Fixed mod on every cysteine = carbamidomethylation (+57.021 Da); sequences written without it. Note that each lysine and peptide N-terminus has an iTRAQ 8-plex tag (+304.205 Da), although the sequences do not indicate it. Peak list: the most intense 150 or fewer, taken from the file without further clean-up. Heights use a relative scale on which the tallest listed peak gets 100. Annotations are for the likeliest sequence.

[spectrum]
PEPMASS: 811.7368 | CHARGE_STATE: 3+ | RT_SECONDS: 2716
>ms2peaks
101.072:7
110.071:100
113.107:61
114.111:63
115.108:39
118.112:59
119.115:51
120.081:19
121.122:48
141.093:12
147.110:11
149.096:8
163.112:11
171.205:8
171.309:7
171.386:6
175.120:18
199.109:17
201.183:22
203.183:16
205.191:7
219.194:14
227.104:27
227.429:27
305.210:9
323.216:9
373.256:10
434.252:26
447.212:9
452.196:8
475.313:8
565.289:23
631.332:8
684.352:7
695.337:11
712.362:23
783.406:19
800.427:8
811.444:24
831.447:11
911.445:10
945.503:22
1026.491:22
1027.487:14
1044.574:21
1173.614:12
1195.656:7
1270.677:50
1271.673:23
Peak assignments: 175.120 (y1 +R); 373.256 (y3 +VV); 631.332 (y5 +EE); 831.447 (y7 +SL); 945.503 (y8 +N); 1044.574 (y9 +V); 1173.614 (y10 +E); 1270.677 (y11 +P); 434.252 (b1 +E); 565.289 (b2 +M); 712.362 (b3 +F); 783.406 (b4 +A); 911.445 (b5 +Q); 1026.491 (b6 +D); 695.337 (b9++ +HPE); 199.109 (int(PE-CO)); 227.104 (int(PE)); 101.072 (imm. Q); 110.071 (imm. H); 113.107 (reporter); 114.111 (reporter); 115.108 (reporter); 118.112 (reporter); 119.115 (reporter); 121.122 (reporter); 1027.487 (b6 isotope); 1271.673 (y11 isotope)
Interpretation: EMFAQDHPEVNSLEEVVR (very high, 99%)
Modifications: only the fixed ones | Elemental formula: C98[13C]7H165N28[15N]O35S | Monoisotopic mass: 2432.1949 Da | Error: -2.6 ppm | Matched intensity: 76% | Backbone bonds with an ion: 14 of 17 | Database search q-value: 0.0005 | Neutral mass: 2432.189 Da

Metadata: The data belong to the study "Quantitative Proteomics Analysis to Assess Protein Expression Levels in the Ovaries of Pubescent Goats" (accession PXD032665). The origin of the sample is Capra hircus. Sample details: strain: Anhui white goat; material: ovary; itraq mix: prepubertal and pubertal ovaries. Protease for the digest: trypsin. The instrument was Q Exactive HF.